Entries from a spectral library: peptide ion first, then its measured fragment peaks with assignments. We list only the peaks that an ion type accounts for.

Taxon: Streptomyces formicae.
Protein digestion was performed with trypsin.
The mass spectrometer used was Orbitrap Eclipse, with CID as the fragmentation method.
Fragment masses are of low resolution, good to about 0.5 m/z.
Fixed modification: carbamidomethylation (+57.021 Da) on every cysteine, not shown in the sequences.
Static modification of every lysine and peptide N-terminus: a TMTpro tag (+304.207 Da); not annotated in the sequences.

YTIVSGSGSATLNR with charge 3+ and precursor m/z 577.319
289.11	10	y2
402.21	15	y3
475.22	11	y10++
503.21	25	y4
506.75	20	b7++
525.07	100	y11++
551.27	67	b2-H2O
614.37	21	b10++
661.39	12	y6
664.80	11	b11++
682.43	26	b3
683.40	12	b3 13C
700.40	7	y7-H2O
718.39	15	y7
719.39	9	y7 13C
781.48	19	b4
844.47	6	y9-H2O
868.48	9	b5
Conf.: firm, 99%

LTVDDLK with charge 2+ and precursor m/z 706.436
390.30	13	a1
418.26	38	b1
451.30	33	y1
452.27	6	y1 13C
491.31	5	a2
519.35	20	b2
564.44	100	y2
565.39	6	y2 13C
600.34	5	b3-H2O
618.42	16	b3
662.34	4	y3-NH3
679.39	57	y3
697.46	56	parent-H2O++
733.42	61	b4
734.47	7	b4 13C
794.45	32	y4
848.52	89	b5
849.55	16	b5 13C
893.51	20	y5
961.54	23	b6
994.52	63	y6
995.60	10	y6 13C
Conf.: firm, 99%